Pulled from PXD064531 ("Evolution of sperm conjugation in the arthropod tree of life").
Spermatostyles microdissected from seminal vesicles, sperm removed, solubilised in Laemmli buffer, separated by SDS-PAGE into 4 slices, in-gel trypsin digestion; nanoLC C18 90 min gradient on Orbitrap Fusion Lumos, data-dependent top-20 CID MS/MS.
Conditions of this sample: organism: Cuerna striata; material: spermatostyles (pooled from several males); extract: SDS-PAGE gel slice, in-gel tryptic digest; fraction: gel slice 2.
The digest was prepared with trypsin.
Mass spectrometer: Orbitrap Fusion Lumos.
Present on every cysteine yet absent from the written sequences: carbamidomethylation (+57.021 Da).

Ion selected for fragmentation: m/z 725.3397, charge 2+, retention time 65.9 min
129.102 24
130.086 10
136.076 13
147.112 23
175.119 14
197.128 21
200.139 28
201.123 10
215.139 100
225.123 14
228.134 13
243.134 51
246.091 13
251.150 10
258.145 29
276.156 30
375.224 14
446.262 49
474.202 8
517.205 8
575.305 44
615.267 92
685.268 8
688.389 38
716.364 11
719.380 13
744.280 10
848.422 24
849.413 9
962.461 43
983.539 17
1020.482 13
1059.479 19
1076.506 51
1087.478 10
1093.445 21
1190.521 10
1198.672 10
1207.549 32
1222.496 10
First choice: ELMNNCLEAVEK
Probability correct: 99%
Modifications: only the fixed ones; Calculated monoisotopic mass: 1448.6640 Da; Explained intensity: 67%; Observed mass: 1448.665 Da; Order not shown by the fragments: E1-L2
Peaks accounted for: 129.10 (y1-H2O), 130.09 (y1-NH3), 147.11 (y1), 215.14 (a2), 225.12 (b2-H2O), 243.13 (b2), 246.09 (int. MN), 258.15 (y2-H2O), 276.16 (y2), 375.22 (y3), 446.26 (y4), 474.20 (int. CLEA), 517.21 (int. NCLE), 575.31 (y5), 688.39 (y6), 744.28 (b6-H2O), 848.42 (y7), 962.46 (y8), 1059.48 (y9-NH3), 1076.51 (y9), 1190.52 (y10-NH3), 1207.55 (y10)